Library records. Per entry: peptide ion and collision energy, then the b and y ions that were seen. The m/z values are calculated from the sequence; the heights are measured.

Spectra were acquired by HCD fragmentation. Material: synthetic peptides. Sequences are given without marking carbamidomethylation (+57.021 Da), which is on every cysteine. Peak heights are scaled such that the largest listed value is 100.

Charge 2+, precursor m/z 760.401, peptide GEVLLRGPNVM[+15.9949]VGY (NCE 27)
591.819; 100 [b_11^2+] | 1182.630; 86 [b_11] | 1035.595; 71 [b_10] | 668.409; 64 [b_6] | 286.140; 57 [b_3] | 518.301; 54 [b_10^2+] | 338.171; 43 [y_3] | 239.103; 39 [y_2] |
182.081; 36 [y_1] | 485.206; 32 [y_4] | 187.071; 29 [b_2] | 1121.577; 29 [y_10] | 399.224; 25 [b_4] | 641.353; 25 [b_12^2+] | 936.526; 21 [b_9] | 669.864; 14 [b_13^2+] |
725.430; 14 [b_7] | 852.392; 14 [y_8] | 1234.661; 14 [y_11] | 1281.698; 11 [b_12] | 468.767; 7 [b_9^2+] | 512.308; 7 [b_5] | 584.275; 4 [y_5] | 1338.720; 4 [b_13]

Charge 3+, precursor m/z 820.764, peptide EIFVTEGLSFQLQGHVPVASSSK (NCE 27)
986.510; 100 [y_19^2+] | 871.465; 45 [y_17^2+] | 1109.579; 29 [y_21^2+] | 1036.045; 28 [y_20^2+] | 935.987; 27 [y_18^2+] | 243.134; 24 [b_2] | 390.202; 24 [b_3] | 786.412; 24 [y_15^2+] |
675.367; 21 [y_7] | 968.516; 11 [y_10] | 842.954; 9 [y_16^2+] | 742.896; 8 [y_14^2+] | 147.113; 5 [y_1] | 489.271; 5 [b_4] | 1096.575; 5 [y_11] | 408.209; 3 [y_4] |
479.246; 3 [y_5] | 669.362; 3 [y_13^2+] | 774.436; 3 [y_8] | 1209.659; 3 [y_12]

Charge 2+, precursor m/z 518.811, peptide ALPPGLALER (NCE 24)
426.751; 100 [y_8^2+] | 852.494; 5 [y_8] | 755.441; 4 [y_7] | 185.128; 2 [b_2] | 378.224; 2 [y_7^2+]

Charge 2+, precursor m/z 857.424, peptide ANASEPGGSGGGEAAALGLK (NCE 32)
1241.648; 100 [y_15] | 621.328; 67 [y_15^2+] | 186.087; 33 [b_2] | 257.124; 21 [b_3] | 943.521; 16 [y_11] | 1144.596; 15 [y_14] | 1087.574; 11 [y_13] | 317.218; 10 [y_3] |
430.302; 9 [y_4] | 501.340; 9 [y_5] | 643.414; 9 [y_7] | 1030.553; 8 [y_12] | 572.377; 7 [y_6] | 886.499; 7 [y_10] | 344.156; 6 [b_4] | 473.199; 5 [b_5] |
829.478; 5 [y_9] | 147.113; 4 [y_1] | 1370.691; 3 [y_16] | 1457.723; 3 [y_17] | 260.197; 2 [y_2] | 772.456; 2 [y_8] | 771.327; 1 [b_9]

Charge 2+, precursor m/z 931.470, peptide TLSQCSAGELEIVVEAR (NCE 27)
1114.610; 100 [y_10] | 1432.710; 83 [y_13] | 1272.679; 68 [y_12] | 1185.647; 59 [y_11] | 928.546; 51 [y_8] | 573.336; 46 [y_5] | 474.267; 37 [y_4] | 375.199; 33 [y_3] |
815.462; 29 [y_7] | 215.139; 27 [b_2] | 246.156; 24 [y_2] | 686.420; 22 [y_6] | 1057.589; 19 [y_9] | 175.119; 16 [y_1] | 824.404; 15 [y_15^2+] | 1647.801; 14 [y_15] |
590.260; 7 [b_5] | 430.230; 6 [b_4] | 780.888; 6 [y_14^2+] | 1560.769; 6 [y_14] | 302.171; 4 [b_3] | 716.859; 4 [y_13^2+] | 1289.604; 4 [b_12]

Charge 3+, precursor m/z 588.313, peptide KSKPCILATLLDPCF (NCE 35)
423.170; 100 [y_3] | 166.086; 71 [y_1] | 326.117; 59 [y_2] | 670.884; 45 [b_12^2+] | 556.828; 33 [b_10^2+] | 500.286; 31 [b_9^2+] | 999.566; 20 [b_9] | 827.481; 16 [b_7] |
898.518; 16 [b_8] | 714.397; 15 [b_6] | 1112.650; 14 [b_10] | 344.229; 12 [b_3] | 613.370; 10 [b_11^2+] | 216.134; 8 [b_2] | 538.197; 7 [y_4] | 601.313; 6 [b_5] |
1340.761; 6 [b_12] | 414.244; 5 [b_7^2+] | 449.763; 5 [b_8^2+] | 1225.734; 4 [b_11] | 357.702; 3 [b_6^2+] | 719.410; 2 [b_13^2+] | 441.282; 1 [b_4]

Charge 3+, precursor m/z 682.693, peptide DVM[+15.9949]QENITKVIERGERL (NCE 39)
215.103; 100 [b_2] | 714.420; 96 [y_12^2+] | 600.857; 90 [y_10^2+] | 778.941; 67 [y_13^2+] | 842.971; 55 [y_14^2+] | 132.102; 37 [y_1] | 362.138; 37 [b_3] | 657.399; 33 [y_11^2+] |
288.203; 24 [y_2] | 550.333; 23 [y_9^2+] | 474.267; 19 [y_4] | 486.285; 19 [y_8^2+] | 630.368; 17 [y_5] | 436.751; 13 [y_7^2+] | 315.688; 10 [y_5^2+] | 380.209; 10 [y_6^2+] |
971.563; 9 [y_8]

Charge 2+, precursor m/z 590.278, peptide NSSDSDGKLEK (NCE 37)
147.113; 100 [y_1] | 202.082; 93 [b_2] | 776.415; 86 [y_7] | 978.474; 84 [y_9] | 574.356; 76 [y_5] | 891.442; 65 [y_8] | 389.239; 43 [y_3] | 689.383; 28 [y_6] |
489.741; 27 [y_9^2+] | 276.155; 25 [y_2] | 1065.506; 20 [y_10] | 533.257; 18 [y_10^2+] | 388.711; 12 [y_7^2+] | 446.225; 11 [y_8^2+] | 517.334; 9 [y_4]

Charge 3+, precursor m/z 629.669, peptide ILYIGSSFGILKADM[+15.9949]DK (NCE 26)
830.916; 100 [y_15^2+] | 692.842; 73 [y_13^2+] | 749.385; 41 [y_14^2+] | 227.175; 28 [b_2] | 887.458; 14 [y_16^2+] | 390.239; 13 [b_3] | 664.332; 7 [y_12^2+] | 620.816; 4 [y_11^2+] |
836.418; 4 [y_7] | 147.113; 3 [y_1] | 595.239; 3 [y_5] | 723.334; 3 [y_6] | 1006.524; 3 [y_9] | 1384.678; 3 [y_13] | 409.175; 2 [y_3] | 577.300; 2 [y_10^2+] |
1153.592; 2 [y_10] | 503.323; 1 [b_4] | 524.202; 1 [y_4]